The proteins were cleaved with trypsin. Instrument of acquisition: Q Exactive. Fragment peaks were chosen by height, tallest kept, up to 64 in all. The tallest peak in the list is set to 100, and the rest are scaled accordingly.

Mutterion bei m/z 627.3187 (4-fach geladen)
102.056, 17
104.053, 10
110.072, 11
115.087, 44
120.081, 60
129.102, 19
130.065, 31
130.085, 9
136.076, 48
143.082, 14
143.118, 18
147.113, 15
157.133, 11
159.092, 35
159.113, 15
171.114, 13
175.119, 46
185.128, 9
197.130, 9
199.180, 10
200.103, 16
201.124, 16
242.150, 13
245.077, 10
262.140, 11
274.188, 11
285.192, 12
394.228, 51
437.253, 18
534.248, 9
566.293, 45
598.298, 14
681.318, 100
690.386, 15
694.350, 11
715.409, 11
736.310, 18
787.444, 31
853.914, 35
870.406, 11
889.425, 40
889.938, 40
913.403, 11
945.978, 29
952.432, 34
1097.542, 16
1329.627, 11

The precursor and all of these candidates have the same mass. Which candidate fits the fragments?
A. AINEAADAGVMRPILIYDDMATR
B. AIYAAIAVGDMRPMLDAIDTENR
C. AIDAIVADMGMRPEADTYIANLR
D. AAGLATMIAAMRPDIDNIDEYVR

D fits best. Ion types: b and y; matched: 3 for A, 2 for B, 2 for C and 11 for D.

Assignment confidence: high
Matched peaks: {"102.056": "immonium E", "104.053": "immonium M", "115.087": "a2", "136.076": "immonium Y", "143.082": "b2", "143.118": "GL-28 internal", "157.133": "LA-28 internal", "171.114": "GL internal", "175.119": "y1", "185.128": "LA internal", "200.103": "b3", "242.150": "AGL internal", "245.077": "DE internal", "274.188": "y2", "437.253": "y3", "566.293": "y4", "598.298": "b7-18", "681.318": "y5", "853.914": "y14^2+", "889.425": "y15^2+", "945.978": "y16^2+", "1097.542": "y19^2+"}